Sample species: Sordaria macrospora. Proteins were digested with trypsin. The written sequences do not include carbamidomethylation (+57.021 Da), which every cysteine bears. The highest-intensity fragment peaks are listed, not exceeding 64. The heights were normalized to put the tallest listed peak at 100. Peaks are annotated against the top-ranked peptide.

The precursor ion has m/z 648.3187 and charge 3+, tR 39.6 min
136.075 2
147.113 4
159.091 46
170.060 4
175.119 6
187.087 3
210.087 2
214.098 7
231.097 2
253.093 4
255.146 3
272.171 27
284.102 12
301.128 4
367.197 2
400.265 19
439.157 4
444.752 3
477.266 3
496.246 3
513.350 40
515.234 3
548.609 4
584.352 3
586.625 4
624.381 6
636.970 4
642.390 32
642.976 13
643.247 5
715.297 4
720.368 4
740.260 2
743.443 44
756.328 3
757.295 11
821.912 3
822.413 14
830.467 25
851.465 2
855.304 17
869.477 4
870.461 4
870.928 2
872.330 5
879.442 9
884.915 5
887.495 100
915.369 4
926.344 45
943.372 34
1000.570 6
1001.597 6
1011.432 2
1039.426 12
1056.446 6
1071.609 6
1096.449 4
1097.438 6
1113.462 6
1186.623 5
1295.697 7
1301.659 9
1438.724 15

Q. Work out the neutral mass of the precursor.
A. Taking the proton mass 1.00728 off the m/z and then multiplying by 3 gives 1941.934 Da.

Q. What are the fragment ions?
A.
imm. W 159.09
y(1) 175.12
int TE 231.10
int HD 253.09
y(2)-NH3 255.15
y(2) 272.17
b(2)-NH3 284.10
b(2) 301.13
y(3) 400.27
int HDDA 439.16
y(4) 513.35
y(5)-H2O 624.38
y(5) 642.39
y(6) 743.44
b(6) 757.30
y(15)++ 821.91
y(7) 830.47
b(7)-NH3 855.30
y(8)-H2O 869.48
y(8)-NH3 870.46
b(7) 872.33
b(16)++ 884.92
y(8) 887.50
a(8) 915.37
b(8)-NH3 926.34
b(8) 943.37
y(9) 1000.57
b(9)-NH3 1039.43
b(9) 1056.45
y(10) 1071.61
b(10)-NH3 1096.45
b(10) 1113.46
y(11) 1186.62
y(12) 1301.66
y(13) 1438.72

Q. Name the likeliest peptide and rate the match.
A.
1. WNGFHDDAIGSTELKPR	99%

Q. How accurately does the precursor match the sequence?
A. Theoretical m/z = 648.3184, thus error = +0.5 ppm.

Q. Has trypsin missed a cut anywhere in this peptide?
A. Zero missed sites.

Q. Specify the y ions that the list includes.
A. y1, y2, y3, y4, y5, y6, y7, y8, y9, y10, y11, y12, y13 and y15.